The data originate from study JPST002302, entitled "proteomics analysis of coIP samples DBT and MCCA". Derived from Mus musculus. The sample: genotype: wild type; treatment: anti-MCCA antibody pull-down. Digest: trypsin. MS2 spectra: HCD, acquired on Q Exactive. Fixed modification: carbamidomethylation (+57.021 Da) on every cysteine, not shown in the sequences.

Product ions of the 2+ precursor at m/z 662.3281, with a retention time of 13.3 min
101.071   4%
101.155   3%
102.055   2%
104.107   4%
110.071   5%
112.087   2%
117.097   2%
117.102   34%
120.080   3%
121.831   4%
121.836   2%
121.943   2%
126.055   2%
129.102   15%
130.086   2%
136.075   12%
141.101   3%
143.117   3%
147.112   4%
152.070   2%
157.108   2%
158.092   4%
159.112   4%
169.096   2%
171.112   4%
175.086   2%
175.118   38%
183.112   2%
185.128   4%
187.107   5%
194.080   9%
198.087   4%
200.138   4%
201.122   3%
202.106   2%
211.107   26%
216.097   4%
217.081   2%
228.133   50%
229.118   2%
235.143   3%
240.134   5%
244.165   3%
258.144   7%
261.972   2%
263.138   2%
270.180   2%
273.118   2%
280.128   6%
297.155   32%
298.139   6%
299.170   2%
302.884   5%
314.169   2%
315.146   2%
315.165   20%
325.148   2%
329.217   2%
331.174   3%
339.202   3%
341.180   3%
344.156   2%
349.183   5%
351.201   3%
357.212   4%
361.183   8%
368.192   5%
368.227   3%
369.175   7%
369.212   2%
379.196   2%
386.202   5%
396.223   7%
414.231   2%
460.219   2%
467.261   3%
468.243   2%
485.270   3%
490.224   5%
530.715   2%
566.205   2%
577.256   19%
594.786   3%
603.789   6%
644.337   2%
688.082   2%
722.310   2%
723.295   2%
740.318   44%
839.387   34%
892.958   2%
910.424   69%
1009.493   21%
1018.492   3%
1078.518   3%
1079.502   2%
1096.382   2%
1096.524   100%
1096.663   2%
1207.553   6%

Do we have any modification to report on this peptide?
None.

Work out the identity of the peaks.
175.118 = y1 +R | 361.183 = y3 +AD | 490.224 = y4 +E | 577.256 = y5 +S | 740.318 = y6 +Y | 839.387 = y7 +V | 910.424 = y8 +A | 1009.493 = y9 +V | 1096.524 = y10 +S | 228.133 = b2 +VQ | 315.165 = b3 +S | 414.231 = b4 +V | 485.270 = b5 +A | 157.108 = y1-18 | 158.092 = y1-17 | 273.118 = y2-17 | 344.156 = y3-17 | 722.310 = y6-18 | 723.295 = y6-17 | 1078.518 = y10-18 | 1079.502 = y10-17 | 1207.553 = y11-17 | 603.789 = y11-18^2+ | 211.107 = b2-17 | 297.155 = b3-18 | 298.139 = b3-17 | 396.223 = b4-18 | 467.261 = b5-18 | 468.243 = b5-17 | 200.138 = a2 | 143.117 = internal VA-28 | 159.112 = internal SV-28 | 169.096 = internal SV-18 | 171.112 = internal VA | 187.107 = internal SV | 198.087 = internal QS-18 | 216.097 = internal QS | 217.081 = internal SE | 235.143 = internal VY-28 | 240.134 = internal SVA-18 | 258.144 = internal SVA | 263.138 = internal VY | 270.180 = internal VAV | 357.212 = internal SVAV | 386.202 = internal QSVA | 101.071 = imm(Q) | 102.055 = imm(E) | 112.087 = imm(R-17) | 136.075 = imm(Y)

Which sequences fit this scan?
VQSVAVYSEADR (confidence 99%)

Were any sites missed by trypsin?
There are none.

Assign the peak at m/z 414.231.
The peak at m/z 414.231 comes from b4, that is, the first 4 residues (VQSV), charge 1+.

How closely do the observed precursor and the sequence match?
With a calculated m/z of 662.3306, the error comes to -3.8 ppm.